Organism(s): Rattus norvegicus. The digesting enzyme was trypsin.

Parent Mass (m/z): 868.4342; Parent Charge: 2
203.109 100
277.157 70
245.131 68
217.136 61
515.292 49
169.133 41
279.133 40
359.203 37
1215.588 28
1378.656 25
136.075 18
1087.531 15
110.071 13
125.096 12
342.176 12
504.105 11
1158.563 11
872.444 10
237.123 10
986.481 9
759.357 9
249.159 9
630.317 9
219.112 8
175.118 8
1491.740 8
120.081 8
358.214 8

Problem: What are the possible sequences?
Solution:
- LMIYGATNLEDGVPSR - 99%

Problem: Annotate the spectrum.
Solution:
* 136.075 = immonium Y
* 175.118 = y1
* 217.136 = a2
* 245.131 = b2
* 342.176 = y3-NH3
* 358.214 = b3
* 359.203 = y3
* 515.292 = y5
* 630.317 = y6
* 759.357 = y7
* 872.444 = y8
* 986.481 = y9
* 1087.531 = y10
* 1158.563 = y11
* 1215.588 = y12
* 1378.656 = y13
* 1491.740 = y14

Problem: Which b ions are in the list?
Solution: b2 and b3.

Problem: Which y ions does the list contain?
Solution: y1, y3, y5, y6, y7, y8, y9, y10, y11, y12, y13 and y14.

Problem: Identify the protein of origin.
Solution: Ig-like domain-containing protein (A0ABK0LV61), residues 55 to 70; number of other genes with the same peptide: 1.

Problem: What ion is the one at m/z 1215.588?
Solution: The signal at m/z 1215.588 corresponds to y12, namely the last 12 residues (GATNLEDGVPSR), charge 1+.